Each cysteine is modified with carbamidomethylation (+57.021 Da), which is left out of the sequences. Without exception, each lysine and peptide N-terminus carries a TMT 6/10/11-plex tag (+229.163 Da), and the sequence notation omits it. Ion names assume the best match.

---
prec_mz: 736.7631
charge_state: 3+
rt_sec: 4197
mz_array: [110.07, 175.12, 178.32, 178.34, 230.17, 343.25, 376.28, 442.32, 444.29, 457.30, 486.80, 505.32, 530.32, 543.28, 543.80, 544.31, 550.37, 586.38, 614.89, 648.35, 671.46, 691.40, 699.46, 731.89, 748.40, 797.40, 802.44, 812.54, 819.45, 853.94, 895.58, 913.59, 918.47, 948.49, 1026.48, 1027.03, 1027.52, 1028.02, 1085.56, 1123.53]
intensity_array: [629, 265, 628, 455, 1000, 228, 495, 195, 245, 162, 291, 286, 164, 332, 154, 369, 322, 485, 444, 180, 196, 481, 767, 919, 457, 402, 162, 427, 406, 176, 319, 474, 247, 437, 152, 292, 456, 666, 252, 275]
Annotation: 376.28 -> y1, 505.32 -> y2, 691.40 -> y3, 819.45 -> y4, 948.49 -> y5, 1085.56 -> y6, 543.28 -> y6(2+), 648.35 -> y8(2+), 343.25 -> b1, 442.32 -> b2, 586.38 -> b4, 699.46 -> b5, 812.54 -> b6, 913.59 -> b7, 802.44 -> y4-17, 895.58 -> b7-18, 671.46 -> a5, 110.07 -> imm H, 230.17 -> tag ion
Assignment: IVSGIITPIHEQWEK, 0.99
PTMs: only the fixed ones
Matched intensity: 51%
Bond coverage: 12 of 14
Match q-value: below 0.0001
From protein: Proteasome inhibitor PI31 subunit (PSMF1, Q92530)
Species: Homo sapiens
Measured neutral mass: 2207.267 Da

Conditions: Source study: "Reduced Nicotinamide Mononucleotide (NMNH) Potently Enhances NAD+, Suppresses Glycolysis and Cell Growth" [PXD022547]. Taxon: Homo sapiens. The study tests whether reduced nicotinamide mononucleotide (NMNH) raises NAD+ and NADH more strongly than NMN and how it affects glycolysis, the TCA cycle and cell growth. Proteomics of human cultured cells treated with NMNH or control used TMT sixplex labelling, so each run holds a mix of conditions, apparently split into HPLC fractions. Experimental condition: material: cultured cells. Protein digestion was performed with trypsin. MS instrument: Orbitrap Fusion Lumos | fragmentation: HCD.